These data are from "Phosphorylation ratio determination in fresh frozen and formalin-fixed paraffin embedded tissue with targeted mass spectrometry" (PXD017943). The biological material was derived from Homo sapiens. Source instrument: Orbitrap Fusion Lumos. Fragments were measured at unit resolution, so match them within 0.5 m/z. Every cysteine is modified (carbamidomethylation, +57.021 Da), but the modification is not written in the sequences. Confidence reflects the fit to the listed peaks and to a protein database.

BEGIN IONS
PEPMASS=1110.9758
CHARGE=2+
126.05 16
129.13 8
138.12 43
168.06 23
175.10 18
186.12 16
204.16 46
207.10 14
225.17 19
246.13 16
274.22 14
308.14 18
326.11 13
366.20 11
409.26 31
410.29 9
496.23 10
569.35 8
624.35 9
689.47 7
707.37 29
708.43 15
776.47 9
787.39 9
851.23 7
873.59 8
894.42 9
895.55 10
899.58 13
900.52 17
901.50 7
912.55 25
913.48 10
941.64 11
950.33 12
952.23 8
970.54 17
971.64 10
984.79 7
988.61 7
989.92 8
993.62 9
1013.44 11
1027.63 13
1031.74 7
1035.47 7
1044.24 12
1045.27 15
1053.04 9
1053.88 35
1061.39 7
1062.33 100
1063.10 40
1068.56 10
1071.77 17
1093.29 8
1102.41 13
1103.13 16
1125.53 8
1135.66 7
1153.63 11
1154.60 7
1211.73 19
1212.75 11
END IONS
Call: HSTPSNSSNPSGPPS[Phospho]PNSPHR
Confidence in the match: 0.80
Competing matches: HSTPSNSSNPSGPPSPNS[Phospho]PHR (confidence 0.15)
The fragments leave the site open.
Species: Homo sapiens
Neutral mass: 2219.937 Da
What each peak is, assuming the first:
* 175.10 = y1
* 207.10 = b2-H2O
* 225.17 = b2
* 308.14 = b3-H2O
* 326.11 = b3
* 409.26 = y3
* 410.29 = y3 13C
* 496.23 = y4
* 624.35 = b6
* 689.47 = y6-H2O
* 707.37 = y6
* 708.43 = y6 13C
* 776.47 = y7-H3PO4
* 873.59 = y8-H3PO4
* 894.42 = b9-H2O
* 899.58 = y18-H3PO4²⁺
* 970.54 = y9-H3PO4
* 971.64 = y9-H3PO4 13C
* 989.92 = y19-H2O²⁺
* 993.62 = y20-H3PO4²⁺
* 1027.63 = y10-H3PO4
* 1062.33 = prec-H3PO4²⁺
* 1068.56 = y9
* 1135.66 = b12-H2O
* 1153.63 = b12
* 1154.60 = b12 13C
* 1211.73 = y12-H3PO4
* 1212.75 = y12-H3PO4 13C